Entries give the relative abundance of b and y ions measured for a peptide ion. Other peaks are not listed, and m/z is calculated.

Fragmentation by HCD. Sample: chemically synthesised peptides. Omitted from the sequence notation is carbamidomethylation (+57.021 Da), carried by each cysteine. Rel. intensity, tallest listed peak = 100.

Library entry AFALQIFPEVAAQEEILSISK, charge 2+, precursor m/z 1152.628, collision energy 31
147.113	3	y1
219.113	52	b2
234.145	13	y2
290.150	100	b3
347.229	4	y3
403.234	43	b4
434.261	17	y4
531.293	33	b5
547.345	15	y5
644.377	21	b6
660.429	9	y6
757.409	3	y14 2+
789.472	8	y7
791.445	5	b7
830.943	2	y15 2+
918.514	8	y8
1046.573	6	y9
1116.609	2	b10
1117.610	10	y10
1188.647	12	y11
1287.715	6	y12
1416.758	4	y13
1513.811	48	y14
1515.784	10	b14
1660.879	17	y15
1773.963	6	y16

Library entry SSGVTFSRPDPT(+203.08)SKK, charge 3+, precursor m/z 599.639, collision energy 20
175.071	19	b2
232.093	6	b3
331.161	22	b4
382.213	13	y5 2+
411.709	4	b8 2+
432.209	5	b5
517.749	1	b10 2+
566.304	3	y8 2+
609.820	8	y9 2+
683.354	18	y10 2+
733.878	100	y11 2+
763.420	3	y5
783.412	8	y12 2+
811.923	67	y13 2+
855.439	4	y14 2+
975.499	1	y7
1034.490	4	b10

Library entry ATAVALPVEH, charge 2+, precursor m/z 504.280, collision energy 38
156.077	83	y1
173.092	28	b2
244.129	12	b3
285.119	53	y2
297.666	1	y5 2+
343.198	9	b4
384.188	8	y3
414.235	2	b5
481.241	100	y4
594.325	13	y5
665.362	14	y6
764.430	4	y7
835.467	3	y8

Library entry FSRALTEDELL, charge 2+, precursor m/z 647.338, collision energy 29
132.102	10	y1
235.108	1	b2
245.186	17	y2
391.209	2	b3
460.727	15	b8 2+
462.246	2	b4
525.249	12	b9 2+
575.330	10	b5
581.791	2	b10 2+
676.378	7	b6
805.420	12	b7
920.447	25	b8
1049.490	100	b9
1162.574	16	b10